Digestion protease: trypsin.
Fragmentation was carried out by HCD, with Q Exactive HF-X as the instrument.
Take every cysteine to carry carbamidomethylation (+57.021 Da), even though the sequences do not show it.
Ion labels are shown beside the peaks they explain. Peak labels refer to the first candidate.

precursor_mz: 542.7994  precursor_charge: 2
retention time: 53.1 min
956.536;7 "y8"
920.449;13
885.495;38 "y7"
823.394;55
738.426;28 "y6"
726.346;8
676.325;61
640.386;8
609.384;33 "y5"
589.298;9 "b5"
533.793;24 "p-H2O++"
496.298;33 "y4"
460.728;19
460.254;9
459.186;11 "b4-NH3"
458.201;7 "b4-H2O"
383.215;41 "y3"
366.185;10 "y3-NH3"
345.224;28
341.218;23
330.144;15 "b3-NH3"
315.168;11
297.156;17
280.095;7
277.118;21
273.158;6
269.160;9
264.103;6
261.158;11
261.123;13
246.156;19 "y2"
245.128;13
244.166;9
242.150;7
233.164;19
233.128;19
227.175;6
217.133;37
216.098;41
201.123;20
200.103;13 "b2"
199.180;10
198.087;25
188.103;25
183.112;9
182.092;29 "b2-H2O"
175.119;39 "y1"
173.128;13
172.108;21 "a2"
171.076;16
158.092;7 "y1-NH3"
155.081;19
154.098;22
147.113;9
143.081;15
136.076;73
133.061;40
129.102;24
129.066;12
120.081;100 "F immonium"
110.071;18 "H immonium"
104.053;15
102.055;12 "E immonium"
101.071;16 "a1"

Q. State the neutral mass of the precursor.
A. First m/z − 1.00728, then × 2: 1083.584 Da.

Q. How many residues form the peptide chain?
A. Residues: 9.

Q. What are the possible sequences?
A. QAFELIHAR
How sure: 0.99
Other contenders: none close

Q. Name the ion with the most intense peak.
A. The identity of the m/z 120.081 peak is F immonium: the immonium ion of phenylalanine.

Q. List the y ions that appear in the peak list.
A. y1, y2, y3, y4, y5, y6, y7 and y8.

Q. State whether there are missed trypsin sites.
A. The peptide contains none.

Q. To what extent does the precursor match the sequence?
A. The error is +1.6 ppm relative to the theoretical m/z of 542.7985.